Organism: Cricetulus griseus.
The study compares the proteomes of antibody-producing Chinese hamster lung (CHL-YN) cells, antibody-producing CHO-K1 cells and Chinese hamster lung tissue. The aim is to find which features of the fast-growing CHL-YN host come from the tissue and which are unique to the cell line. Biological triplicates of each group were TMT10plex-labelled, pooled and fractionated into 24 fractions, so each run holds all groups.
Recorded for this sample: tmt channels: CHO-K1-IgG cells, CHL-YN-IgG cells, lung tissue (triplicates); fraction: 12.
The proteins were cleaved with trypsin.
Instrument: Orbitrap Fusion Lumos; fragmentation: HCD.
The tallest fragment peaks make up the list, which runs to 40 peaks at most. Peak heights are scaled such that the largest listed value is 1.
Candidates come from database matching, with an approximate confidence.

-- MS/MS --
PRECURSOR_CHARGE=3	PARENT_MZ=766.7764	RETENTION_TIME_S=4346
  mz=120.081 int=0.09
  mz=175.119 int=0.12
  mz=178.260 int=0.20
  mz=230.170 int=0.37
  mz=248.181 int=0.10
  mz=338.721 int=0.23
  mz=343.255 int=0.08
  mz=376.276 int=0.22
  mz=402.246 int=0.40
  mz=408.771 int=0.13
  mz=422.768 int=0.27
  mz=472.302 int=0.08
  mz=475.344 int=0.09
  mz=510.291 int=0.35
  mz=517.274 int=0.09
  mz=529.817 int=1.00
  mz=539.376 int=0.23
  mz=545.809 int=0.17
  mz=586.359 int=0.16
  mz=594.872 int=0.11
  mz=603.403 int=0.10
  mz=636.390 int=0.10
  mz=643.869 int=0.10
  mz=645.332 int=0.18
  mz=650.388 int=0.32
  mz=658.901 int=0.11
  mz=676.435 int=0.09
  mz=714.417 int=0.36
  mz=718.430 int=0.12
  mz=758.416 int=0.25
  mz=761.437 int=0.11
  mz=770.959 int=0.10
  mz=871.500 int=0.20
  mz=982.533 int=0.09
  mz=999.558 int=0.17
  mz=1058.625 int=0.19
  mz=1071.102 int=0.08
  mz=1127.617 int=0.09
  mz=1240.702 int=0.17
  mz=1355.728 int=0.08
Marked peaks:
175.12,y1 +R
402.25,y4 +AVG
517.27,y5 +D
645.33,y6 +Q
758.42,y7 +I
871.50,y8 +L
999.56,y9 +Q
1127.62,y10 +Q
1240.70,y11 +L
1355.73,y12 +D
422.77,b3++ +[TMT6plex]-K[TMT6plex]QE
472.30,b4++ +V
1058.63,b5 +D
529.82,b5++
586.36,b6++ +L
650.39,b7++ +Q
714.42,b8++ +Q
770.96,b9++ +L
982.53,y9-NH3
230.17,whole tag
Best match: [TMT6plex]-K[TMT6plex]QEVDLQQLIQDAVGR, 0.99
PTMs: a TMT 6/10/11-plex tag on the N-terminus and a TMT 6/10/11-plex tag on K1
Cleavages seen: 11 of 15
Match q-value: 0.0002
Protein match: Gasdermin E (Gsdme, A0A8C2LCP9)
Protein positions: 120-135
Taxon: Cricetulus griseus
Observed mass: 2297.307 Da
Stretches of unproven order: K1-E3, A13-G15